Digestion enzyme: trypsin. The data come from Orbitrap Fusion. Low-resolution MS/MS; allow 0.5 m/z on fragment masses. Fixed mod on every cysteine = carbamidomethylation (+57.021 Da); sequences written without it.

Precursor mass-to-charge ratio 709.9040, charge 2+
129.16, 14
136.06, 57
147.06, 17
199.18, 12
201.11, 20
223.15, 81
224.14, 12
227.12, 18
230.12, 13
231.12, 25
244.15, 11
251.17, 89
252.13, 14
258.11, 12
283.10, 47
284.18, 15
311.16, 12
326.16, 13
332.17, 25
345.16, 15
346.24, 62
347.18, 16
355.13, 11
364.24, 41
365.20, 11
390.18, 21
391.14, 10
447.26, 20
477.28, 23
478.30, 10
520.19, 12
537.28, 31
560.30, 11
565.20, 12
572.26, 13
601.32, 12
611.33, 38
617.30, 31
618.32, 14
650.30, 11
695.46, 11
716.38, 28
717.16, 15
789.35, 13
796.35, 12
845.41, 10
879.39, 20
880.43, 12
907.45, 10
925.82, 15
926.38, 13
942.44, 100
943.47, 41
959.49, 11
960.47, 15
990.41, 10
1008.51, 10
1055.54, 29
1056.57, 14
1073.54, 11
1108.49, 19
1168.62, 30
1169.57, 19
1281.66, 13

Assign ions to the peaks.
| m/z | ion |
|---|---|
| 147.06 | y1+ +K |
| 332.17 | y3+ +GQ |
| 447.26 | y4+ +D |
| 560.30 | y5+ +L |
| 617.30 | y6+ +G |
| 716.38 | y7+ +V |
| 845.41 | y8+ +E |
| 942.44 | y9+ +P |
| 1055.54 | y10+ +L |
| 1168.62 | y11+ +I |
| 1281.66 | y12+ +L |
| 251.17 | b2+ +HL |
| 364.24 | b3+ +I |
| 477.28 | b4+ +L |
| 258.11 | y2-NH3+ |
| 346.24 | b3-H2O+ |
| 223.15 | a2+ |
| 365.20 | b3+ isotope |
| 618.32 | y6+ isotope |
| 943.47 | y9+ isotope |
| 1056.57 | y10+ isotope |
| 1169.57 | y11+ isotope |

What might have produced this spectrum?
HLILPEVGLDGQK [almost certain]

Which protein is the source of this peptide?
UBA/THIF-type NAD/FAD binding fold (Tery_1108, Q116V2), residues 22 to 34.

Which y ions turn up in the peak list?
y1, y3, y4, y5, y6, y7, y8, y9, y10, y11 and y12.

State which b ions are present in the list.
b2, b3 and b4.

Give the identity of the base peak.
The identity of the m/z 942.44 peak is y9+: the last 9 residues (PEVGLDGQK), charge 1+.